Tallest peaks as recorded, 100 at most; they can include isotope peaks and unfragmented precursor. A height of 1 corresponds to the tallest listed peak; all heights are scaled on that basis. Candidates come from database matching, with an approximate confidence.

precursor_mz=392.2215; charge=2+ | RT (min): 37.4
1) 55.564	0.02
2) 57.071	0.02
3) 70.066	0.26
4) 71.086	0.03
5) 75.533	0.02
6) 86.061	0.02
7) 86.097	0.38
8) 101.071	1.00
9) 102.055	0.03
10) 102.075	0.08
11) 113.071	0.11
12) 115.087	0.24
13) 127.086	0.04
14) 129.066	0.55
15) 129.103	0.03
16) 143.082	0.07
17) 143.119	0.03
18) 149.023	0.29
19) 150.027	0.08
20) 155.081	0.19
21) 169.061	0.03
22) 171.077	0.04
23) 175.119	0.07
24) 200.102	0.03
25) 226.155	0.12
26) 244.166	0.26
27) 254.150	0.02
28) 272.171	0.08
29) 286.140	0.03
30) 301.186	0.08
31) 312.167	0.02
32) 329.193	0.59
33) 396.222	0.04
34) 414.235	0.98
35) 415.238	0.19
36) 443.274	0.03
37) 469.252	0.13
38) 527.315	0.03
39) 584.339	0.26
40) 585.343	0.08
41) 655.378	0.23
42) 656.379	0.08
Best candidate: GAAGLP[Oxidation]GPK, strong, 90%
Formula: C34H58N10O11
Theoretical neutral mass: 782.4287 Da
Mass error: -0.3 ppm
Share of listed intensity explained: 76%
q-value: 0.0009
Source protein: Collagen alpha-1(I) chain (COL1A1, P02452)
Order not fixed by the main ion series: G1-A2, P8-K9
Fragment ions: a2 101.071; y4 414.235; b2 129.066; imm. L/I 86.097; y2 244.166; imm. P 70.066; y6 584.339; int(AA-CO) 115.087; y7 655.378; int(GP) 155.081; y4 isotope 415.238; y2-H2O 226.155; y7 isotope 656.379; y3 301.186; a2 isotope 102.075; y6 isotope 585.343; int(AA) 143.082; y4-H2O 396.222; int(GP-CO) 127.086; int(P[Oxidation]G) 171.077; y1-H2O 129.103; y5 527.315; b3 200.102

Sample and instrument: Sample organism: Homo sapiens. Conditions of this sample: material: nuclear extract of leukemia cells; treatment: IgG control pull-down; extract: BRD4 immunopurification, on-bead digest. Proteolysis: trypsin. Instrument and fragmentation method: Q Exactive, HCD.